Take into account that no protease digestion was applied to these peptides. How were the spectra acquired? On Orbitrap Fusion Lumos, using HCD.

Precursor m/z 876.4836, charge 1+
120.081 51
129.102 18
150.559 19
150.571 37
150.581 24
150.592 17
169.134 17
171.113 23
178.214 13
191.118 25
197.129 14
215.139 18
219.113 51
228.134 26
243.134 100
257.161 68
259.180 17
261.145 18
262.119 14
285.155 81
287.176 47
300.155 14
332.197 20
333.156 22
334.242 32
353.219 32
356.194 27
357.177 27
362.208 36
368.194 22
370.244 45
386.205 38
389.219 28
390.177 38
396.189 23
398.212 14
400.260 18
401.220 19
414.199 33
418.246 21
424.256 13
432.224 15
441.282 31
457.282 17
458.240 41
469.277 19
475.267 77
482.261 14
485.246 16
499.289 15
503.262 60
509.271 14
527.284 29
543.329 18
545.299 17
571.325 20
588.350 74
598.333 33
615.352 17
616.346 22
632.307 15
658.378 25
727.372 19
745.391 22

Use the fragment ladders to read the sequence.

The neutral mass of the precursor (m/z 876.4836, 1+) is 875.476 Da.

y series, C-terminal residue first, counted from water plus a proton (19.018):
y2 261.145: +242.127 = a gap consistent with E + L/I, or K + N
y? 545.299: +284.154 = a gap consistent with Q + R
y? 658.378: +113.079 = L/I
Whole peptide (MH+) minus the last y ion: 218.11 = a gap consistent with A + F

For the b series, read from the N-terminus and start from a proton (1.007):
b2 219.113: +218.106 = a gap consistent with A + F
b3 332.197: +113.084 = L/I
b4 389.219: +57.022 = G
b? 503.262: +114.043 = tentatively N, or G + G
b? 616.346: +113.084 = L/I
b? 745.391: +129.045 = E
Difference between MH+ less water and the last b ion: 113.08 = L/I

These steps get as far as {218.106}LG{114.043}LEL, leaving the gaps open. Mass does not tell L from I, so L stands for either.

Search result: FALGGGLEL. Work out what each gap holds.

218.106 Da is FA, whose residues add up to 218.106.
114.043 Da is GG, whose residues add up to 114.043.
Its calculated mass is 875.475 Da, and the precursor gives 875.476.

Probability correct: 0.99
Peak annotations: {"F immonium": 120.081, "a2": 191.118, "b2": 219.113, "int. LGG": 228.134, "y2-H2O": 243.134, "y2": 261.145, "int. LGGG": 285.155, "int. GLE": 300.155, "b3": 332.197, "int. GGLE": 357.177, "b4": 389.219, "a6": 475.267, "b6-H2O": 485.246, "b6": 503.262, "y6-H2O": 527.284, "y6": 545.299, "a7": 588.350, "b7-H2O": 598.333, "b7": 616.346, "y7": 658.378, "b8-H2O": 727.372, "b8": 745.391}